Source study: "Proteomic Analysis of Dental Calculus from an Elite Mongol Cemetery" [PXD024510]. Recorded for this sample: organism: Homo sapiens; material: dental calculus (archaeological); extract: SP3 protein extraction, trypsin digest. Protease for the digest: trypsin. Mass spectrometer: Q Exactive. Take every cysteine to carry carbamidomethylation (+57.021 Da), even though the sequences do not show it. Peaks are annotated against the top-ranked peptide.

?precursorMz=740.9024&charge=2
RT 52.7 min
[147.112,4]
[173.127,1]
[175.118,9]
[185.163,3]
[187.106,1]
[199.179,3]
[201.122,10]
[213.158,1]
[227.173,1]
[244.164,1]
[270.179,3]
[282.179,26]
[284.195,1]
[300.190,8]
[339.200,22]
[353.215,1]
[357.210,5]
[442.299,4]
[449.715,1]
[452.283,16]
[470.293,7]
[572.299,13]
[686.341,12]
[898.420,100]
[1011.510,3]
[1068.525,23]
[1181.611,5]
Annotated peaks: [(147.112, "y1 +K"), (572.299, "y6"), (686.341, "y7 +N"), (898.420, "y9 +PD"), (449.715, "y9++"), (1011.510, "y10 +I"), (1068.525, "y11 +G"), (1181.611, "y12 +L"), (201.122, "b2 +LS"), (300.190, "b3 +V"), (470.293, "b5 +LG"), (282.179, "b3-H2O"), (452.283, "b5-H2O"), (173.127, "a2"), (442.299, "a5"), (185.163, "VL-CO internal"), (187.106, "SV internal"), (213.158, "VL internal"), (270.179, "VLG internal"), (284.195, "LGI internal"), (357.210, "SVLG internal")]
Candidates:
1) LSVLGIPDNPGEAAK (prob. 99%)
Elemental formula: C65H109N17O22
Theoretical neutral mass: 1479.7933 Da
Precursor error: -2.1 ppm
Cleavages seen: 8 of 14
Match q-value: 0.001
Observed mass: 1479.790 Da